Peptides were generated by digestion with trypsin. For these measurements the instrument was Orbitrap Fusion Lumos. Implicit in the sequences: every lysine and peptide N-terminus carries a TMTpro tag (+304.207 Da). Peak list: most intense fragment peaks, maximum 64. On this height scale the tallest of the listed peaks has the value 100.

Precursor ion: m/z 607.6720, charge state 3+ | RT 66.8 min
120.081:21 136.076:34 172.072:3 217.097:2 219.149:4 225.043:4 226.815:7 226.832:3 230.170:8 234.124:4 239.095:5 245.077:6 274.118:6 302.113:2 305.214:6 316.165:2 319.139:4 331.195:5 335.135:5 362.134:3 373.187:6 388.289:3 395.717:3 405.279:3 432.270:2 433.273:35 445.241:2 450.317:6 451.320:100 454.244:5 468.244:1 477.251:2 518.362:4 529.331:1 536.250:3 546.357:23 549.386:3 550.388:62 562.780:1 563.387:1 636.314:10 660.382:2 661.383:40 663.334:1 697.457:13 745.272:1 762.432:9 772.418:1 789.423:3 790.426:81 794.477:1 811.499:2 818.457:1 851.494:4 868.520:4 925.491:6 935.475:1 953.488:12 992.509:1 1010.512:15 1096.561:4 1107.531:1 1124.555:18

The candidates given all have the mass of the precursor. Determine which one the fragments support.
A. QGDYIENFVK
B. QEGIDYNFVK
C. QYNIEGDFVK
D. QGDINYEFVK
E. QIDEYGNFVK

E, peptide QIDEYGNFVK. Ion types: b and y; matched: 7 for A, 7 for B, 5 for C, 5 for D and 12 for E.

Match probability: 0.99
Identified fragments:
y1: 451.32
y2: 550.39
y3: 697.46
y4: 811.50
y5: 868.52
b1: 433.27
b2: 546.36
b3: 661.38
b4: 790.43
b5: 953.49
b6: 1010.51
b7: 1124.56
y4-17: 794.48
y5-17: 851.49
b2-17: 529.33
b4-18: 772.42
b5-18: 935.48
b6-18: 992.51
b7-17: 1107.53
a1: 405.28
a2: 518.36
a4: 762.43
a5: 925.49
a7: 1096.56
int(GN): 172.07
int(DE): 245.08
int(GNF): 319.14
int(YGN): 335.14
imm F: 120.08
imm Y: 136.08
tag ion: 305.21